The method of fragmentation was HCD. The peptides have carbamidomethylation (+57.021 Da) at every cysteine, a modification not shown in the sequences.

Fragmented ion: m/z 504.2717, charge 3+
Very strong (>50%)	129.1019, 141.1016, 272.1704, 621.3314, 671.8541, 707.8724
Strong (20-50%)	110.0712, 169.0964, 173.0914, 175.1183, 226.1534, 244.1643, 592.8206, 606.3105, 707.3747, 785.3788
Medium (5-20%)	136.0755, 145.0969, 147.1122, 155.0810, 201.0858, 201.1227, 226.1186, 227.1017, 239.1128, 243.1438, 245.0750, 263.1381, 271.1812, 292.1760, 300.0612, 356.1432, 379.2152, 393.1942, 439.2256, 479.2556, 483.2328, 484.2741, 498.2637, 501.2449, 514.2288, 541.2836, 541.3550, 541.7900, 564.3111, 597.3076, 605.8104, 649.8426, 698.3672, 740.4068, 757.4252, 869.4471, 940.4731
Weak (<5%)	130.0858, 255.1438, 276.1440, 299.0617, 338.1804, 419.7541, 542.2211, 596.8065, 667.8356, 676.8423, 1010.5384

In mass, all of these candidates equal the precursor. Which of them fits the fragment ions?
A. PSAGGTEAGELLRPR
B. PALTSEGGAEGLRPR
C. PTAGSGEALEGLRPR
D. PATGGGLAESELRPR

Candidate D.

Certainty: 90%
Peaks accounted for: 141.1016 a2; 145.0969 internal AT-CO; 155.0810 internal AT-H2O; 169.0964 b2; 173.0914 internal AT; 175.1183 y1; 201.0858 internal AE; 255.1438 y2-NH3; 271.1812 y4^2+; 272.1704 y2; 379.2152 y6^2+; 479.2556 y8^2+; 498.2637 precursor-H2O^3+; 541.3550 y4; 564.3111 y10^2+; 592.8206 y11^2+; 621.3314 y12^2+; 671.8541 y13^2+; 698.3672 y14-H2O^2+; 707.3747 y14^2+; 707.8724 y14^2+ M+1; 740.4068 y6-NH3; 757.4252 y6; 869.4471 y7-NH3; 940.4731 y8-NH3